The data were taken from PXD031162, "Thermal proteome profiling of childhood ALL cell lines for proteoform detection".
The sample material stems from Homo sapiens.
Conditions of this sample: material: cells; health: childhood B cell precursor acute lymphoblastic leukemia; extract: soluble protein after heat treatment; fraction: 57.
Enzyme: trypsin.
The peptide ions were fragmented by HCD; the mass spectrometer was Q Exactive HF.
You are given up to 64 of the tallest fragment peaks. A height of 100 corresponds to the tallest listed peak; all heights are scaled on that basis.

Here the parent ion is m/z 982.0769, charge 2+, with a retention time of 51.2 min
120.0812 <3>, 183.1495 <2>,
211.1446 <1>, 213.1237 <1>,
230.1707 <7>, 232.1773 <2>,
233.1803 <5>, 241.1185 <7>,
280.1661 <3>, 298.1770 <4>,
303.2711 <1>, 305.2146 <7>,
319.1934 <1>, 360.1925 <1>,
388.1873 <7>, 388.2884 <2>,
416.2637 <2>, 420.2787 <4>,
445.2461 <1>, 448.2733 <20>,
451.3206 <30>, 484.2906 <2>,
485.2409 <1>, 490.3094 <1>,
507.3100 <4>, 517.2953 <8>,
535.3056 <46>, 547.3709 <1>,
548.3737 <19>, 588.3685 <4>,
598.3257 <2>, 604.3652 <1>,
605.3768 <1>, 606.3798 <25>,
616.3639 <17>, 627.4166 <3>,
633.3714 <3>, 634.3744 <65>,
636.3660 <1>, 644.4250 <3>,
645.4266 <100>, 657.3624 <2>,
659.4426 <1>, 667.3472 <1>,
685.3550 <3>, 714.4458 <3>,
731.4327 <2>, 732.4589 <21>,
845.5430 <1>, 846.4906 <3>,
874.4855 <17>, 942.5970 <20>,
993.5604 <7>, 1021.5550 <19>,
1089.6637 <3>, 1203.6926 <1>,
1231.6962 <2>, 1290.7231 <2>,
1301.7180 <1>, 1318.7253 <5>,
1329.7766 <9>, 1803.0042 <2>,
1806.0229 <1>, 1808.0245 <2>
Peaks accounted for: 451.3206: y1, 548.3737: y2, 645.4266: y3, 732.4589: y4, 845.5430: y5, 942.5970: y6, 1089.6637: y7, 1329.7766: y9, 448.2733: b1, 535.3056: b2, 634.3744: b3, 731.4327: b4, 874.4855: b5, 1021.5550: b6, 1231.6962: b8, 1318.7253: b9, 627.4166: y3-H2O, 714.4458: y4-H2O, 517.2953: b2-H2O, 616.3639: b3-H2O, 420.2787: a1, 507.3100: a2, 606.3798: a3, 846.4906: a5, 993.5604: a6, 1203.6926: a8, 1290.7231: a9, 183.1495: internal PL-CO, 211.1446: internal PL, 213.1237: internal PE[+14.0157]-CO, 241.1185: internal PE[+14.0157], 280.1661: internal PLS-H2O, 298.1770: internal PLS, 388.1873: internal PE[+14.0157]F, 445.2461: internal FPLS, 485.2409: internal PE[+14.0157]FP, 598.3257: internal PE[+14.0157]FPL, 685.3550: internal PE[+14.0157]FPLS, 120.0812: imm F, 305.2146: tag ion
Matches:
* [+304.2071]-E[+14.0157]SVPE[+14.0157]FPLSPPK[+304.2071] [90%]
Modified residues: a TMTpro tag on the N-terminus, methylation on E1, methylation on E5 and a TMTpro tag on K12
Monoisotopic mass: 1962.1323 Da
Backbone bonds with an ion: 11 of 11
Taxon: Homo sapiens
Measured neutral mass: 1962.139 Da